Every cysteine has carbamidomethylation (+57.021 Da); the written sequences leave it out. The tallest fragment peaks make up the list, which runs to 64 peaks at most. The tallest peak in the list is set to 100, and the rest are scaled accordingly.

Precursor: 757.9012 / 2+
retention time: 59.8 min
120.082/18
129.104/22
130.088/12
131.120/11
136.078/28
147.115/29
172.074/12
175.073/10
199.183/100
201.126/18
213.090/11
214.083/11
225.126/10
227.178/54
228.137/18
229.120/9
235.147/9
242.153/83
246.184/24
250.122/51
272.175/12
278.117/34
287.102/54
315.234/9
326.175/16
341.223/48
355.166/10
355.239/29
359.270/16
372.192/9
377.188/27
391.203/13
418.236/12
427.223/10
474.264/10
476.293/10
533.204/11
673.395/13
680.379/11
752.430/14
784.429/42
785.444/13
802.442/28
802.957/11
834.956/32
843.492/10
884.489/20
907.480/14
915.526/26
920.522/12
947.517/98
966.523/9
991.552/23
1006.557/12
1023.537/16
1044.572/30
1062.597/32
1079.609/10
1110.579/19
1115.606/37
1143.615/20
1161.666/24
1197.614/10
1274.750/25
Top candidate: GNDLAEIEAAIEAAK
Confidence: very strong, 99%
PTMs: none | Formula: C64H107N17O25 | Matched intensity: 23% | Protein match: Transketolase (tkt, A0AAW9JZU0) | Residues: 220-234 | Protein's organism: Carnobacterium maltaromaticum | Specificity: one end was not made by the enzyme | Residues whose order the peaks leave open: G1-N2, A9-I11, E12-A14
Annotation: y1-H2O at 129.104, y1-NH3 at 130.088, y1 at 147.115, b2 at 172.074, y2-NH3 at 201.126, b3 at 287.102, y4 at 418.236, y7 at 673.395, y8-H2O at 784.429, y8 at 802.442, y9 at 915.526, y10 at 1044.572, y11 at 1115.606

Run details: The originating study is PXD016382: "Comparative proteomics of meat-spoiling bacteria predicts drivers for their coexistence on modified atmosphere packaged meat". Proteins were digested with trypsin. Spectra were acquired by HCD fragmentation; the instrument was Q Exactive HF-X.